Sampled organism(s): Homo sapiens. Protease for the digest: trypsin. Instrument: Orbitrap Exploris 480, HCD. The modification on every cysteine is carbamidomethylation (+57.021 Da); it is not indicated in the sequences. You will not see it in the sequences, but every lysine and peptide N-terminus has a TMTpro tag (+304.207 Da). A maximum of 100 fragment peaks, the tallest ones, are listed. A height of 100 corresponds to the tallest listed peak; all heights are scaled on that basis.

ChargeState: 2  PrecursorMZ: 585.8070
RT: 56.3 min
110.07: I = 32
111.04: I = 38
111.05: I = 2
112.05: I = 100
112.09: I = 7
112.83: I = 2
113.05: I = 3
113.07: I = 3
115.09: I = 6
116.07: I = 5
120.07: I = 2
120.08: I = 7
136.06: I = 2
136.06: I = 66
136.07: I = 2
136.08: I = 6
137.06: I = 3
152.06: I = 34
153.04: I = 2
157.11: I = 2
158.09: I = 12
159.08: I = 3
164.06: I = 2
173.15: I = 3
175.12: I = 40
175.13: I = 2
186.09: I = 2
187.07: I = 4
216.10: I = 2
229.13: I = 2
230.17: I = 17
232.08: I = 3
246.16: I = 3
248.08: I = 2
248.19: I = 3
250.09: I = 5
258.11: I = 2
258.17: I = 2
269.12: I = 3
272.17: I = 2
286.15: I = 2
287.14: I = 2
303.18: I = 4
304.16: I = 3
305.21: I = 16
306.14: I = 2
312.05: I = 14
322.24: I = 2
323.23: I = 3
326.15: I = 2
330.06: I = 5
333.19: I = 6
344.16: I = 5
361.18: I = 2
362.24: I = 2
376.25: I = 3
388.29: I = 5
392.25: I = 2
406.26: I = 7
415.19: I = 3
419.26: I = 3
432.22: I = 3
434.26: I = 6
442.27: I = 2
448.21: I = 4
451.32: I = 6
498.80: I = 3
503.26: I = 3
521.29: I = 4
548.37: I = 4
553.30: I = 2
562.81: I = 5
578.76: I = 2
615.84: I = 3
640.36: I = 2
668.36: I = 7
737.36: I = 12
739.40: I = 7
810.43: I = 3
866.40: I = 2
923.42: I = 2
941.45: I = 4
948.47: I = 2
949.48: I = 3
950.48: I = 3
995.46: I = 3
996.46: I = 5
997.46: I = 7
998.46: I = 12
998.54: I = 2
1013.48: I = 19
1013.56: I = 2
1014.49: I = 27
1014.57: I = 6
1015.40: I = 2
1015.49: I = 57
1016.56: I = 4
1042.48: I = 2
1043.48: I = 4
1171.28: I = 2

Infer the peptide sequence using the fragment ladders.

The 2+ precursor at m/z 585.8070 corresponds to a neutral mass of 1169.599 Da.

The y ions, taken from the C-terminus, build up from water plus a proton (19.018):
y1 175.12: +156.10 = R
y2 304.16: +129.04 = E
y3 361.18: +57.02 = G
y4 432.22: +71.04 = A
y5 503.26: +71.04 = A
y7 737.36: +234.10 = a gap that fits A + Y, or F + S, or H + P (order open)
How far from the last y ion to MH+? 433.25 = E with the terminal +304.21

b series, read from the N-terminus, beginning at a proton (1.007):
b1 434.26: +433.25 = E with the terminal +304.21
b2 521.29: +87.03 = S
b3 668.36: +147.07 = F
b4 739.40: +71.04 = A
b5 810.43: +71.03 = A
From the last b ion up to MH+ less water: 342.17 = a gap that fits R + W (order open)

Record: peptide ESFAAGER, matched; mass 1169.600 Da, calculated.

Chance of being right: 0.99
Matched peaks:
mz,ion
112.09,imm(R-NH3)
120.08,imm(F)
157.11,y1-H2O
158.09,y1-NH3
175.12,y1
286.15,y2-H2O
287.14,y2-NH3
304.16,y2
305.21,tag ion
344.16,y3-NH3
361.18,y3
406.26,a1
415.19,y4-NH3
432.22,y4
434.26,b1
503.26,y5
521.29,b2
640.36,a3
668.36,b3
737.36,y7
739.40,b4
810.43,b5